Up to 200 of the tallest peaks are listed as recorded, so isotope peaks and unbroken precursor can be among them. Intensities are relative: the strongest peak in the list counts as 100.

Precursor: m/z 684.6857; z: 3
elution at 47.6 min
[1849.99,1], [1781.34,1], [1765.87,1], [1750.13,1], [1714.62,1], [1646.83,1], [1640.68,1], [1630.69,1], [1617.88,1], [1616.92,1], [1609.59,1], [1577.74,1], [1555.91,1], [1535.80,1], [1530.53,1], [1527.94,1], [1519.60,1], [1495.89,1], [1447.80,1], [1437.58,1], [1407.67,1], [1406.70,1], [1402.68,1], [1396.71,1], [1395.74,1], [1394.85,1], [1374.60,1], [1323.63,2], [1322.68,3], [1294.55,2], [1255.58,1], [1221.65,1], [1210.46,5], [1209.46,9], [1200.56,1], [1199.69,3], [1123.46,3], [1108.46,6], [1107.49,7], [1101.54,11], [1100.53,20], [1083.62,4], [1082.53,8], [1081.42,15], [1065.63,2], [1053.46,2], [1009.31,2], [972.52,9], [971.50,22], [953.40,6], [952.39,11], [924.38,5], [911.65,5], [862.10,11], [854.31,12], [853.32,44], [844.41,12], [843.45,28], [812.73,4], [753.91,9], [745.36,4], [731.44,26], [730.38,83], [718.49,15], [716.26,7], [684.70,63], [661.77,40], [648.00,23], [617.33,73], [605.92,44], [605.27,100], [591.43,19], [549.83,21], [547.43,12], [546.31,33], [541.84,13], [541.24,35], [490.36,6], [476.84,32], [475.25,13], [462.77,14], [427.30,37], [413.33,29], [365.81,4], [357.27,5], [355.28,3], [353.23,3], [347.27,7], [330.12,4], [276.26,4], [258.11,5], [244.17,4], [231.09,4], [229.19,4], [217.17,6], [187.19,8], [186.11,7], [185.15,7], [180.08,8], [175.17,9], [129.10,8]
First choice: DDVTREHVEQILAAQATR
ID confidence: almost certain
Alternative assignments: none found
Molecular formula: C85H142N28O31
Theoretical neutral mass: 2051.0396 Da
Precursor error: -2.1 ppm
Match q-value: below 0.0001
Precursor neutral mass: 2051.035 Da
Order not fixed by the main ion series: T4-E6
Assignments: {"175.17": "y1", "231.09": "b2", "258.11": "y2-H2O", "276.26": "y2", "330.12": "b3", "347.27": "y3", "365.81": "y7^2+", "427.30": "b7^2+", "475.25": "y4", "476.84": "b8^2+", "541.24": "b9^2+", "546.31": "y5", "547.43": "y5 isotope", "591.43": "y11-H2O^2+", "605.27": "b10^2+", "617.33": "y6", "661.77": "b11^2+", "716.26": "b6", "718.49": "b12^2+", "730.38": "y7", "731.44": "y7 isotope", "753.91": "b13^2+", "843.45": "y8", "844.41": "y8 isotope", "853.32": "b7", "854.31": "b7 isotope", "862.10": "y15^2+", "911.65": "y16^2+", "924.38": "a8", "952.39": "b8", "953.40": "b8 isotope", "971.50": "y9", "972.52": "y9 isotope", "1081.42": "b9", "1100.53": "y10", "1101.54": "y10 isotope", "1199.69": "y11", "1200.56": "y11 isotope", "1209.46": "b10", "1210.46": "b10 isotope", "1322.68": "b11", "1323.63": "b11 isotope", "1577.74": "b14"}

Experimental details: Digestion protease: trypsin. Precursors were fragmented using HCD; instrument: Orbitrap Fusion. MS2 resolution: low (0.5 m/z tolerance).